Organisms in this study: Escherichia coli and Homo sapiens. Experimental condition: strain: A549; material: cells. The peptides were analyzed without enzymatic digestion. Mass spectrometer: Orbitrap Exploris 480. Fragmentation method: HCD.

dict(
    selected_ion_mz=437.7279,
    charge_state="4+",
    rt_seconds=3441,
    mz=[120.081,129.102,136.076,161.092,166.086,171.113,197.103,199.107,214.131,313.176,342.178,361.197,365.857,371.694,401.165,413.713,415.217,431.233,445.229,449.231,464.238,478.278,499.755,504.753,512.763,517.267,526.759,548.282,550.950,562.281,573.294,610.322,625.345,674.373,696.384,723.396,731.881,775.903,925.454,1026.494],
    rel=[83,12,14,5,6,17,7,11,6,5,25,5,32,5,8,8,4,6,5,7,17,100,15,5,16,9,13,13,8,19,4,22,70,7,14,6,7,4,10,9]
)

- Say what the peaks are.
  166.086 y1
478.278 y4
625.345 y5
313.176 y5++
696.384 y6
610.322 y10++
674.373 y11++
731.881 y12++
517.267 y13+++
550.950 y14+++
199.107 b2
401.165 b4
371.694 b7++
445.229 b8++
526.759 b9++
562.281 b10++
573.294 y9-NH3++
171.113 a2
214.131 internal-GR
361.197 internal-GRF
120.081 imm F
136.076 imm Y

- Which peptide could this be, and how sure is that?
    PTSDKGRFYAFGRVF (0.99)

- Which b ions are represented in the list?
  b2, b4, b7, b8, b9 and b10.